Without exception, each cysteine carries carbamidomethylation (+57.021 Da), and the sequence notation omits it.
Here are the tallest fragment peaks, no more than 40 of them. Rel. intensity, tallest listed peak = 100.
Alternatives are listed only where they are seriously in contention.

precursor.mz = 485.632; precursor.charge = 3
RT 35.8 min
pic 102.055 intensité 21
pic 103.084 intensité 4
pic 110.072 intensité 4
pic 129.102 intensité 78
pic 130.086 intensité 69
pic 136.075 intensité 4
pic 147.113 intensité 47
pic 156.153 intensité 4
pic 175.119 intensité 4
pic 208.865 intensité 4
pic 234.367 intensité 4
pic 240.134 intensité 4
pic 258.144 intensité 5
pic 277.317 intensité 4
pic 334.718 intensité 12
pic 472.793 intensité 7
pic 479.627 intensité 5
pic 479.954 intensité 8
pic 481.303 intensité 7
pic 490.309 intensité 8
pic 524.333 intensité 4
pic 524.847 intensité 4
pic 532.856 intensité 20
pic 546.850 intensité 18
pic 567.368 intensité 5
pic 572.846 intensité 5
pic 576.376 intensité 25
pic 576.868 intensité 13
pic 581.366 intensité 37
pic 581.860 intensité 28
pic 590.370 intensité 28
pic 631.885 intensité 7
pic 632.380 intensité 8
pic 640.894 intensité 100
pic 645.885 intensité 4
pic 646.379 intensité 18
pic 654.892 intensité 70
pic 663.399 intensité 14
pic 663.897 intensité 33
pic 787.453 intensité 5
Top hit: KRLNRPLTLSEK [99%]
Modified residues: none; Chemical formula: C63H115N21O18; Theoretical neutral mass: 1453.8729 Da; Explained intensity: 67%; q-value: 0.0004; Species: Homo sapiens; Observed mass: 1453.874 Da; Order not fixed by the main ion series: R2-R5, P6-T8
Ion assignments:
pic 102.055 intensité 21 [E immonium]
pic 103.084 intensité 4 [none]
pic 110.072 intensité 4 [none]
pic 129.102 intensité 78 [y1-H2O]
pic 130.086 intensité 69 [y1-NH3]
pic 136.075 intensité 4 [none]
pic 147.113 intensité 47 [y1]
pic 156.153 intensité 4 [none]
pic 175.119 intensité 4 [none]
pic 208.865 intensité 4 [none]
pic 234.367 intensité 4 [none]
pic 240.134 intensité 4 [none]
pic 258.144 intensité 5 [y2-H2O]
pic 277.317 intensité 4 [none]
pic 334.718 intensité 12 [b5 2+]
pic 472.793 intensité 7 [none]
pic 479.627 intensité 5 [parent-H2O 3+]
pic 479.954 intensité 8 [parent-NH3 3+]
pic 481.303 intensité 7 [b8-H2O 2+]
pic 490.309 intensité 8 [b8 2+]
pic 524.333 intensité 4 [none]
pic 524.847 intensité 4 [none]
pic 532.856 intensité 20 [none]
pic 546.850 intensité 18 [b9 2+]
pic 567.368 intensité 5 [none]
pic 572.846 intensité 5 [none]
pic 576.376 intensité 25 [none]
pic 576.868 intensité 13 [none]
pic 581.366 intensité 37 [b10-H2O 2+]
pic 581.860 intensité 28 [b10-NH3 2+]
pic 590.370 intensité 28 [b10 2+]
pic 631.885 intensité 7 [none]
pic 632.380 intensité 8 [none]
pic 640.894 intensité 100 [none]
pic 645.885 intensité 4 [b11-H2O 2+]
pic 646.379 intensité 18 [b11-NH3 2+]
pic 654.892 intensité 70 [b11 2+]
pic 663.399 intensité 14 [none]
pic 663.897 intensité 33 [y11 2+]
pic 787.453 intensité 5 [y7]

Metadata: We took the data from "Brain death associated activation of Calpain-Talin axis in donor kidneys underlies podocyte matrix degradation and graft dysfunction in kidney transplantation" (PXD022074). Sample: Homo sapiens. Experimental condition: run type: fraction series; material: kidney cortex biopsy, pooled; fraction: gel slice 09. Peptides were produced with trypsin as the protease. Acquisition was done on Q Exactive HF.